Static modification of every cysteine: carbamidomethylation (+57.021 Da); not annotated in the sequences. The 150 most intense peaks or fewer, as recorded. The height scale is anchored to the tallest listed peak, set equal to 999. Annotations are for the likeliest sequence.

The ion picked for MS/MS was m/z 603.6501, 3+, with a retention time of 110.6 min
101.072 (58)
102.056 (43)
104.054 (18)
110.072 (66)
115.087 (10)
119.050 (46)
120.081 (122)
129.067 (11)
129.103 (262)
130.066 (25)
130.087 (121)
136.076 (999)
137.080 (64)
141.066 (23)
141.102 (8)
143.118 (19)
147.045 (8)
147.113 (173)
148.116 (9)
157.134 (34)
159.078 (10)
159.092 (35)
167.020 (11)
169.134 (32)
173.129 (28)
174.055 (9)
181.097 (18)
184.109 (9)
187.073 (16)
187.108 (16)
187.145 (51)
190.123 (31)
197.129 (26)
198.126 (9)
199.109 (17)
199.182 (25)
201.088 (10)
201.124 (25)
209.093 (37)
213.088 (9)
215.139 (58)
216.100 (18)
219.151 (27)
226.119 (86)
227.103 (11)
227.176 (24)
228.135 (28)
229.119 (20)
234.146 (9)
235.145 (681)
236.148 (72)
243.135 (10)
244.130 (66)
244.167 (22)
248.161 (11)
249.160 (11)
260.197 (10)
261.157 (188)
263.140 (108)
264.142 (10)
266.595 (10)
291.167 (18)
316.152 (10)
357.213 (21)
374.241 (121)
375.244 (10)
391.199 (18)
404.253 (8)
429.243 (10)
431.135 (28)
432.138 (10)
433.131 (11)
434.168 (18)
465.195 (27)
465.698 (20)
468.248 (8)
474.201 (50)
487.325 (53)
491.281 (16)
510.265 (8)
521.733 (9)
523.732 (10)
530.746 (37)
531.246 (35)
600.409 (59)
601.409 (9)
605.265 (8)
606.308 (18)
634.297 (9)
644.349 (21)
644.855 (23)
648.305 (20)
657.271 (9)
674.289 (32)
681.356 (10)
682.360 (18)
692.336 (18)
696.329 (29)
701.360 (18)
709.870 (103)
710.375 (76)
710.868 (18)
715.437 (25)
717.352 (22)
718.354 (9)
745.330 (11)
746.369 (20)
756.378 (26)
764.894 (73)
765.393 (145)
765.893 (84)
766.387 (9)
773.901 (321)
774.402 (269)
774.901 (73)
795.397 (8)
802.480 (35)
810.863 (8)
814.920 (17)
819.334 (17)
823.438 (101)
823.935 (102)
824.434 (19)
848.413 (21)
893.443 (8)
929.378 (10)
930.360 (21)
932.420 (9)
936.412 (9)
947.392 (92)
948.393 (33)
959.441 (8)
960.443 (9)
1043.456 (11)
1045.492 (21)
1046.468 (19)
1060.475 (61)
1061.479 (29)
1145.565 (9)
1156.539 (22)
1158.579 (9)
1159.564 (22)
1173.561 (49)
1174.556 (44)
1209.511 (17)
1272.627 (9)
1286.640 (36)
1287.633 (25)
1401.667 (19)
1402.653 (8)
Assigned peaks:
147.113  y(1)
261.157  y(2)
374.241  y(3)
487.325  y(4)
244.167  y(4) 2+
600.409  y(5)
715.437  y(6)
644.349  y(11) 2+
709.870  y(12) 2+
773.901  y(13) 2+
823.438  y(14) 2+
263.140  b(2)
391.199  b(3)
605.265  b(10) 2+
129.103  y(1)-H2O
130.087  y(1)-NH3
244.130  y(2)-NH3
357.213  y(3)-NH3
701.360  y(12)-NH3 2+
764.894  y(13)-H2O 2+
765.393  y(13)-NH3 2+
814.920  y(14)-NH3 2+
235.145  a(2)
141.066  AS-H2O internal
159.078  AS internal
199.182  LL-CO internal
201.088  EA internal
201.124  DL-CO internal
227.176  LL internal
228.135  VQ internal
229.119  DL internal
316.152  SDL internal
101.072  Q immonium
102.056  E immonium
104.054  M immonium
136.076  Y immonium
137.080  Y immonium iso1
148.116  y(1) iso1
236.148  a(2) iso1
264.142  b(2) iso1
375.244  y(3) iso1
601.409  y(5) iso1
644.855  y(11) 2+ iso1
710.375  y(12) 2+ iso1
765.893  y(13)-NH3 2+ iso1
774.402  y(13) 2+ iso1
774.901  y(13) 2+ iso2
823.935  y(14) 2+ iso1
824.434  y(14) 2+ iso2
Rank 1: YVQMREEASDLLLNK
Certainty: very strong, 99%
Close rivals: nothing close
Calculated mass: 1807.9138 Da | Share of listed intensity explained: 68% | From protein: Unconventional myosin-Ie (MYO1E, Q12965) | Location: 715-729 | Residues the ladder does not order: R5-S9

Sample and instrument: In terms of species, the sample is from Homo sapiens. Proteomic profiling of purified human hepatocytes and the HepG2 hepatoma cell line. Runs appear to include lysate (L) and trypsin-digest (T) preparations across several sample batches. The sample: method: Q Exactive, LC-MS/MS. Proteolytic enzyme: trypsin. Fragmentation: HCD.